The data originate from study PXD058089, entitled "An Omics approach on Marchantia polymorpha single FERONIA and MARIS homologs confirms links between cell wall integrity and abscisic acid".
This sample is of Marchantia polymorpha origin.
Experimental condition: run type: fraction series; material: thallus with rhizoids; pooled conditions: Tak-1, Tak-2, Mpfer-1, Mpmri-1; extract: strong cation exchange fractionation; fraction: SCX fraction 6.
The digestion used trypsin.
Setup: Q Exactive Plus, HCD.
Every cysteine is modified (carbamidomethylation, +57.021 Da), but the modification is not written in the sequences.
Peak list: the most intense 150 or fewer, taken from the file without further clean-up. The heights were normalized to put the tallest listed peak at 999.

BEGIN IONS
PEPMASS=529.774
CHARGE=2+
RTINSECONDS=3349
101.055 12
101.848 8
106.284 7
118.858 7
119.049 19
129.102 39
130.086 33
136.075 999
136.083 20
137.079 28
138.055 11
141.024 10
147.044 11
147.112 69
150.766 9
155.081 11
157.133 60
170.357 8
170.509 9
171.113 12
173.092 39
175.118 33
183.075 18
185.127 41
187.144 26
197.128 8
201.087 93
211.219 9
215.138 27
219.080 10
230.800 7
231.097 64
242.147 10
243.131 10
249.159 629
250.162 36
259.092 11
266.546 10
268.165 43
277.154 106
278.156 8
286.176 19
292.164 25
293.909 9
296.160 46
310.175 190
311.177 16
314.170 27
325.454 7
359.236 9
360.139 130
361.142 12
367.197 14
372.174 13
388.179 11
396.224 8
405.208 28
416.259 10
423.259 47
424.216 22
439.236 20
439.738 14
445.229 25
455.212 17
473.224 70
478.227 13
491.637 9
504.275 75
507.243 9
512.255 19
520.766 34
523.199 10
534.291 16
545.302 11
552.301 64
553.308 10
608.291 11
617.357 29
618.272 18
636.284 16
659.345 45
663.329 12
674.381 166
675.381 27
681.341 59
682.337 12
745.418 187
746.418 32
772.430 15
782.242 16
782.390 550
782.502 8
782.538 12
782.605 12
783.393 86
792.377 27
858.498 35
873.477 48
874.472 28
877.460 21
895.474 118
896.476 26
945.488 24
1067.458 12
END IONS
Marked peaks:
mz,ion
147.112,y(1)+ +K
310.175,y(2)+ +Y
423.259,y(3)+ +I
552.301,y(4)+ +E
681.341,y(5)+ +E
782.390,y(6)+ +T
895.474,y(7)+ +L
277.154,b(2)+ +YL
507.243,b(4)+ +TE
636.284,b(5)+ +E
129.102,y(1)-H2O+
130.086,y(1)-NH3+
292.164,y(2)-H2O+
534.291,y(4)-H2O+
663.329,y(5)-H2O+
877.460,y(7)-H2O+
439.236,y(7)-H2O++
618.272,b(5)-H2O+
249.159,a(2)+
608.291,a(5)+
520.766,p-H2O++
187.144,int. LT-CO
197.128,int. LT-H2O
215.138,int. LT
231.097,int. TE
243.131,int. EI
259.092,int. EE
360.139,int. TEE
372.174,int. EEI
473.224,int. LTEE
136.075,immonium Y
137.079,immonium Y isotope
250.162,a(2)+ isotope
278.156,b(2)+ isotope
311.177,y(2)+ isotope
361.142,int. TEE isotope
439.738,y(7)-H2O++ isotope
553.308,y(4)+ isotope
896.476,y(7)+ isotope
Candidate: YLTEEIYK
Match probability: 99%
Calculated monoisotopic mass: 1057.5332 Da; Intensity explained: 67%; Cleavages seen: 7 of 7; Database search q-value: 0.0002
Likely interfering peptide: EAIAGIVTER (2+), giving y(1)+ 175.118, b(2)+ 201.087, b(3)+ 314.170, y(3)+ 405.208, y(4)+ 504.275, y(5)+ 617.357, y(6)+ 674.381, y(7)+ 745.418, y(8)+ 858.498